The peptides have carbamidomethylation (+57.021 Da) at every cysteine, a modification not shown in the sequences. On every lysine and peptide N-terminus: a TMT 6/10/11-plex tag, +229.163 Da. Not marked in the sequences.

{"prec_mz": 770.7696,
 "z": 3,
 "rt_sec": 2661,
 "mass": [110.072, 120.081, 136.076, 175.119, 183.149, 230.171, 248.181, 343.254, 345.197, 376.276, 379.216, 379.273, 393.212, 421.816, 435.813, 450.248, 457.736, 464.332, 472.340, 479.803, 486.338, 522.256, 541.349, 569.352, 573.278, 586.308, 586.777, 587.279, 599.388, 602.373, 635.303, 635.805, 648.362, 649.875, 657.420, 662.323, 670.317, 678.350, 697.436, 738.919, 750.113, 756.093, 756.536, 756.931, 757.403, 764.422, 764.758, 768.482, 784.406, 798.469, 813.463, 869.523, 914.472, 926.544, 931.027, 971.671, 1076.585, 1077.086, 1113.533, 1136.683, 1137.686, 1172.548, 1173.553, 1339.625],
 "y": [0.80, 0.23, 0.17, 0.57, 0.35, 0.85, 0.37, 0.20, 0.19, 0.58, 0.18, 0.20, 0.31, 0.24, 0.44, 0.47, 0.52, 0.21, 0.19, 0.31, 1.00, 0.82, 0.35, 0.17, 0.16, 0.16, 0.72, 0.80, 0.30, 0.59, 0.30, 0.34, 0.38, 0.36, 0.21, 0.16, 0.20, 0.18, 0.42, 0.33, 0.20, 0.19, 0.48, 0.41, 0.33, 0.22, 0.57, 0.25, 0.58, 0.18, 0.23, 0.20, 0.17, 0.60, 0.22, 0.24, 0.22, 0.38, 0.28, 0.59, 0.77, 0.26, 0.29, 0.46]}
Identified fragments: y1 (175.119) | y3 (450.248) | y5 (678.350) | y9 (1113.533) | y11 (1339.625) | y11^2 (670.317) | b3^2 (379.273) | b4^2 (435.813) | b5 (971.671) | b5^2 (486.338) | b7^2 (599.388) | b13^2 (931.027) | p-18^3 (764.758) | imm F (120.081) | imm Y (136.076) | whole tag (230.171)
Peptide call: KLGITPEGQSYLDQFR
Estimated confidence: 90%
Modified residues: only the fixed ones
Formula: C99[13C]8H170N24[15N]2O30
Theoretical neutral mass: 2309.2785 Da
Cleavages seen: 7 of 15
Protein's organism: Rattus norvegicus
Stretches of unproven order: K1-G3, P6-E7, G8-Y11, L12-D13, Q14-F15
Likely interfering peptide: ISMSHEEEPLGTAGPLALAR/3 at m/z 770.08, with b4 (648.362) | y7 (697.436) | y9 (869.523) | y10 (926.544) | y12 (1136.683) | b8 (1172.548)

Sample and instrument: Material from Rattus norvegicus was analysed. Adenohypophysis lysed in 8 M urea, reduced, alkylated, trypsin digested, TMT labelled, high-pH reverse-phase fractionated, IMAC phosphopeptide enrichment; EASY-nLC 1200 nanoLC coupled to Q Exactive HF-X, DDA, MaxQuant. The sample was digested using trypsin. Fragmentation technique: HCD.